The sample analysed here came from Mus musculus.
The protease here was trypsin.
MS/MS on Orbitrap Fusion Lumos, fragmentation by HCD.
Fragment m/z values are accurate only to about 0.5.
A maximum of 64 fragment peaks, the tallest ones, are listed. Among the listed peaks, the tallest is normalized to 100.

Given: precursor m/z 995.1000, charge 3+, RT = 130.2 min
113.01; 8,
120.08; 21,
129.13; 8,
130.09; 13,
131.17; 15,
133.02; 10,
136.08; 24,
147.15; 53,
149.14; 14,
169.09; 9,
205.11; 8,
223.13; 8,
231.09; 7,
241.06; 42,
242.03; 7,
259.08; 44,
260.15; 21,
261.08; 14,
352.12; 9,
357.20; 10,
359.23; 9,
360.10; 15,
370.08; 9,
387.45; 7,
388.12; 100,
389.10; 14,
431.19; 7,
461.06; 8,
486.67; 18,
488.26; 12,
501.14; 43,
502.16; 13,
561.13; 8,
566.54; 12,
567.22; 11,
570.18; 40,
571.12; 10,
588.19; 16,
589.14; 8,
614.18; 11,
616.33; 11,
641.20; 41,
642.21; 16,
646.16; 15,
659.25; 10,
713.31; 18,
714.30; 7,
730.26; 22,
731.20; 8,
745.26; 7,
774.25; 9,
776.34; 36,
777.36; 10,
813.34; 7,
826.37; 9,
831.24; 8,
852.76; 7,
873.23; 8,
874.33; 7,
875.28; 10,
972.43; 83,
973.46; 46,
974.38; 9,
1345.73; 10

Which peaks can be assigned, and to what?
120.08,Imm-F
129.13,y1-H2O
136.08,Imm-Y
147.15,y1
231.09,a2
241.06,b2-H2O
259.08,b2
260.15,y2
359.23,y3
360.10,a3
370.08,b3-H2O
388.12,b3
389.10,b3 isotope
486.67,y8++
488.26,y4
501.14,b4
502.16,b4 isotope
570.18,b5-H2O
571.12,b5-H2O isotope
588.19,b5
589.14,b5 isotope
616.33,y5
641.20,b6-H2O
642.21,b6-H2O isotope
659.25,b6
730.26,b7
731.20,b7 isotope
776.34,y6
777.36,y6 isotope
813.34,b8-H2O
831.24,b8
875.28,y7
972.43,y8
973.46,y8 isotope

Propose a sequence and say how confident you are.
(ac)-SEELSAATSYTEDDFYC(cam)PVC(cam)QEVLK
Conf.: high, 99%

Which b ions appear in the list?
b2, b3, b4, b5, b6, b7 and b8.

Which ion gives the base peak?
m/z 388.12 is assigned as b3, that is, the first 3 residues (SEE), charge 1+.

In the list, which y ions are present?
y1, y2, y3, y4, y5, y6, y7 and y8.